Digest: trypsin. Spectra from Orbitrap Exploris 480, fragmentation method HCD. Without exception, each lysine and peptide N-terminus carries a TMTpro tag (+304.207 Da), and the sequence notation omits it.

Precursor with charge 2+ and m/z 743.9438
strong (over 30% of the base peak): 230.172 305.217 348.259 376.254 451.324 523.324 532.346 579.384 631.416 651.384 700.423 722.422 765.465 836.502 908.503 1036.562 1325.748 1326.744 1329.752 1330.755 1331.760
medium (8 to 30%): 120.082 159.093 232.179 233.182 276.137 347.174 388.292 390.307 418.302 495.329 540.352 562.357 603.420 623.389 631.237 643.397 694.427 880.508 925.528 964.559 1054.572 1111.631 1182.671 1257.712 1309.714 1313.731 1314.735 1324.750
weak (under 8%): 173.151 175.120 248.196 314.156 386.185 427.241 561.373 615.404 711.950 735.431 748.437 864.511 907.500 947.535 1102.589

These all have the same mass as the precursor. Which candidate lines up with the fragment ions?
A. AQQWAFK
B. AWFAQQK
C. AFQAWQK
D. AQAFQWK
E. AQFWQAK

Choose C, AFQAWQK. In terms of matched b and y ions, the counts are 4 for A, 7 for B, 12 for C, 6 for D and 6 for E.

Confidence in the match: 0.99
Marked peaks:
722.422	b_4
651.384	b_3
376.254	b_1
451.324	y_1
579.384	y_2
765.465	y_3
523.324	b_2
305.217	intact tag
908.503	b_5
836.502	y_4
1036.562	b_6
348.259	a_1
880.508	a_5
1111.631	y_6
495.329	a_2
562.357	y_2-NH3
623.389	a_3
694.427	a_4
964.559	y_5
159.093	imm. W
347.174	int(FQA)
120.082	imm. F
276.137	int(FQ)
561.373	y_2-H2O
735.431	prec-NH3++
947.535	y_5-NH3
748.437	y_3-NH3
386.185	int(QAW)